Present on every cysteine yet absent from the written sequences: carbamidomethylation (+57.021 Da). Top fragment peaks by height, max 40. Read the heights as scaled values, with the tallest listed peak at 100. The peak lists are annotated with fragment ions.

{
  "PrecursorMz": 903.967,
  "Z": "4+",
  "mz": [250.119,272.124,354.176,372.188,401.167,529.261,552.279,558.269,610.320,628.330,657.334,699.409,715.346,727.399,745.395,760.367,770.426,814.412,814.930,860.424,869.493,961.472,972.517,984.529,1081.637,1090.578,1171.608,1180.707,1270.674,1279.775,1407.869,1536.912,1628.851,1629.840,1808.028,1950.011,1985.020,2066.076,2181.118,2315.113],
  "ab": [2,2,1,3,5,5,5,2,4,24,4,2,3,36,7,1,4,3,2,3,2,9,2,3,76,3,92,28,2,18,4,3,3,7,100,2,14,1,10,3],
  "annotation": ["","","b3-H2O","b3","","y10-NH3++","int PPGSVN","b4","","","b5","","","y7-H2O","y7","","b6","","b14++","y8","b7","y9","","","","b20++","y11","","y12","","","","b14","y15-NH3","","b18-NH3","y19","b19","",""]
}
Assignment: DKQWVIVNKPSGFEPPGSVNYVPITDGEQAKGR (probable, 90%)
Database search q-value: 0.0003
From protein: 30S ribosomal protein S3ae (rps3ae, A0A060HH27)
Location: 17-49
Measured neutral mass: 3611.839 Da
Residues the ladder does not order: D1-Q3, N8-E14, P15-V19, P23-I24, G27-R33

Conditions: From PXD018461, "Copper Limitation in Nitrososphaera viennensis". In terms of species, the sample is from Nitrososphaera viennensis EN76. Conditions of this sample: strain: EN76; material: cells; treatment: copper limitation (TETA chelator); time: 13 days; extract: TRIzol protein extract. Proteolysis: trypsin. Instrument = Q Exactive Plus. The software merged each recognised isotope cluster into one peak at charge 1.